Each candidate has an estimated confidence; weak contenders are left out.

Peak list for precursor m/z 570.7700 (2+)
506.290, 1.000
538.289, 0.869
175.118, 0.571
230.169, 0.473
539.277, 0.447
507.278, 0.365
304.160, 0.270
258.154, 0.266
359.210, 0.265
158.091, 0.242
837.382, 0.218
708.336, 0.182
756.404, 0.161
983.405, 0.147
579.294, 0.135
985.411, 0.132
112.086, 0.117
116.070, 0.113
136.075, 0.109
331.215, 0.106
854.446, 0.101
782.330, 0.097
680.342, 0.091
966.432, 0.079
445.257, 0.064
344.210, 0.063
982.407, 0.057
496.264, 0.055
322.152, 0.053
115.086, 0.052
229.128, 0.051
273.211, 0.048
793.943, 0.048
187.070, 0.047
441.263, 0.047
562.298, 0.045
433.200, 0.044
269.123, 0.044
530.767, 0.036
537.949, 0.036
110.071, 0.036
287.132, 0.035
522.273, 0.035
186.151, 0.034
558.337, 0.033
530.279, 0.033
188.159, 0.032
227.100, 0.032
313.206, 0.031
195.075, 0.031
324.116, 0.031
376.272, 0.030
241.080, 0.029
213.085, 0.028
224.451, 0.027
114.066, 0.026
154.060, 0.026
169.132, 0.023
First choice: (tmt)-EYGEEER 99%
Mods: a TMT 6/10/11-plex tag on the N-terminus
Mass error: -3.8 ppm
Explained intensity: 38%
Bonds covered: 6 of 6
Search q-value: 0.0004
Observed mass: 1139.525 Da
Ion assignments: 175.118 -> y1; 304.160 -> y2; 433.200 -> y3; 782.330 -> y6; 359.210 -> b1; 522.273 -> b2; 579.294 -> b3; 708.336 -> b4; 837.382 -> b5; 158.091 -> y1-NH3; 287.132 -> y2-NH3; 331.215 -> a1; 680.342 -> a4; 112.086 -> immonium R-NH3; 136.075 -> immonium Y; 230.169 -> intact tag

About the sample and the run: The study's record names Mus musculus and Rattus norvegicus. Proteins were cut into peptides with trypsin. Mass spectrometer used: Q Exactive HF.